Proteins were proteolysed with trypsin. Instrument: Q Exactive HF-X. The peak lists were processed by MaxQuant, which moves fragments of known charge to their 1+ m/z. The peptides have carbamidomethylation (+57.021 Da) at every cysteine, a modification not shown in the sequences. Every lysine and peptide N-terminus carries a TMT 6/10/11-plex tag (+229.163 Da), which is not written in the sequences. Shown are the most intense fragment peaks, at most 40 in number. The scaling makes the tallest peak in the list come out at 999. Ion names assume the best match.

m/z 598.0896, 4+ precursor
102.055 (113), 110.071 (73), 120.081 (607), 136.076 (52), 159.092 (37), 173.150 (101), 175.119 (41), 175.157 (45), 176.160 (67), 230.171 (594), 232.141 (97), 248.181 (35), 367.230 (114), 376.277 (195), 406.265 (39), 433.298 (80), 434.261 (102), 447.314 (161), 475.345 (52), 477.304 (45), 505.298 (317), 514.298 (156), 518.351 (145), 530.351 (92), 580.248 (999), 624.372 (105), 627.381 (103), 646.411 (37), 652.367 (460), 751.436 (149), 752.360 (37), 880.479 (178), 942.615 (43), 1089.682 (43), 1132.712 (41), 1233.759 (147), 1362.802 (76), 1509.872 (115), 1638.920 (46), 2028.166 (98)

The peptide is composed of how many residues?
The peptide is 15 residues long.

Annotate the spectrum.
102.055 = immonium E | 120.081 = immonium F | 230.171 = intact tag | 376.277 = y1 | 406.265 = a2 | 434.261 = b2 | 447.314 = y2 | 477.304 = a3 | 505.298 = b3 | 518.351 = y3 | 624.372 = a4 | 646.411 = y4 | 652.367 = b4 | 751.436 = b5 | 880.479 = b6 | 1132.712 = y6 | 1233.759 = y7 | 1362.802 = y8 | 1509.872 = y9 | 1638.920 = y10

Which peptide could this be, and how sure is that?
GFAFVEFETKEQAAK
Confidence: confident